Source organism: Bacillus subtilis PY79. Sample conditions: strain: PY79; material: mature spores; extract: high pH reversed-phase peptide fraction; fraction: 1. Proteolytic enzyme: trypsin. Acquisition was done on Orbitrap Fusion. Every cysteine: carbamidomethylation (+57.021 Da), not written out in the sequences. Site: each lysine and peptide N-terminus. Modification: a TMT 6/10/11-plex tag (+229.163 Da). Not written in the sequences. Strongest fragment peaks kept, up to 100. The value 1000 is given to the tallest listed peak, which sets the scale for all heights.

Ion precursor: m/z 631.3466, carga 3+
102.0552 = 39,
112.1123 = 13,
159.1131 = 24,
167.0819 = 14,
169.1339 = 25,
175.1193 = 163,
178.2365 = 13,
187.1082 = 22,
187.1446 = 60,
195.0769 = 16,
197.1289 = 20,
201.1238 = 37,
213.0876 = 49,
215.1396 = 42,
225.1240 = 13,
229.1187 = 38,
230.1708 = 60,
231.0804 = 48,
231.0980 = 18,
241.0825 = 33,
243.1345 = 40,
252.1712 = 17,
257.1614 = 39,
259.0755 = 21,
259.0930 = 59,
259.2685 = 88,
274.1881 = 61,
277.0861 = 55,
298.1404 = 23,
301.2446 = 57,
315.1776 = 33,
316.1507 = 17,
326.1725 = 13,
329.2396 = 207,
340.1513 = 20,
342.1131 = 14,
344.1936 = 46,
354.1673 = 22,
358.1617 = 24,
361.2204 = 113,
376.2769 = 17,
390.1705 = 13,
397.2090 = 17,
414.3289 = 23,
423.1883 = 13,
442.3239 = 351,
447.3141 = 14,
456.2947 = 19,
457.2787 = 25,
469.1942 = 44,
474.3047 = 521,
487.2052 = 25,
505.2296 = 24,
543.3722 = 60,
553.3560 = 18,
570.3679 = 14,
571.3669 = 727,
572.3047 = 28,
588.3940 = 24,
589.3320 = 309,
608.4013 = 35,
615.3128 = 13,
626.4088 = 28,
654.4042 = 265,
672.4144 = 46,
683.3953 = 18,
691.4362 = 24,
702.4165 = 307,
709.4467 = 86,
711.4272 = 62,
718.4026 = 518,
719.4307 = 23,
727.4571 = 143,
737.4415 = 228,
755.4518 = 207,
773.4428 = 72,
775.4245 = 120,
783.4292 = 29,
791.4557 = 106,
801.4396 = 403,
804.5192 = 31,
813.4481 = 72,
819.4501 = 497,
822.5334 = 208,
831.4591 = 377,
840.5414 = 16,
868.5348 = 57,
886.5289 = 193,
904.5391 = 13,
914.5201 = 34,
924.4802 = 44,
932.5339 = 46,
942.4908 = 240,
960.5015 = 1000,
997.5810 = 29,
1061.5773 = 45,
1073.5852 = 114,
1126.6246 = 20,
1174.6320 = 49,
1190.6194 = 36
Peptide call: VLEM(+15.99)TIEELDLSVR, 0.99
Formula: C79[13C]4H143N18[15N]O28S | Calculated monoisotopic mass: 1891.0175 Da | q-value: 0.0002 | From protein: DNA-directed RNA polymerase subunit alpha (rpoA, P20429) | Residues: 248-261 | Order taken from the database: none
Fragment matches: immonium E = 102.0552; internal-SV-CO = 159.1131; y1 = 175.1193; internal-SV = 187.1082; internal-TI-CO = 187.1446; internal-TI-H2O = 197.1289; internal-LS = 201.1238; internal-TI = 215.1396; internal-LE-H2O = 225.1240; internal-LD = 229.1187; cleaved tag = 230.1708; internal-EE-CO = 231.0980; internal-EE-H2O = 241.0825; internal-LE = 243.1345; y2-NH3 = 257.1614; internal-EM(+15.99)-H2O = 259.0755; internal-EE = 259.0930; y2 = 274.1881; internal-EM(+15.99) = 277.0861; internal-DLS-H2O = 298.1404; a1 = 301.2446; internal-DLS = 316.1507; b1 = 329.2396; internal-ELD-H2O = 340.1513; y3-NH3 = 344.1936; internal-ELD = 358.1617; y3 = 361.2204; internal-LEM(+15.99) = 390.1705; a2 = 414.3289; b2 = 442.3239; y4-H2O = 456.2947; y4-NH3 = 457.2787; y4 = 474.3047; internal-EELD = 487.2052; a3 = 543.3722; b3-H2O = 553.3560; b3 = 571.3669; y5-NH3 = 572.3047; y5 = 589.3320; b4-CH4SO = 654.4042; y6 = 702.4165; b4 = 718.4026; b5-CH4SO = 755.4518; a5 = 791.4557; b5-H2O = 801.4396; y7-H2O = 813.4481; b5 = 819.4501; y7 = 831.4591; b6-CH4SO = 868.5348; a6 = 904.5391; b6-H2O = 914.5201; b6 = 932.5339; y8-H2O = 942.4908; y8 = 960.5015; b7-CH4SO = 997.5810; b7 = 1061.5773; y9 = 1073.5852; b8-CH4SO = 1126.6246; y10 = 1174.6320; b8 = 1190.6194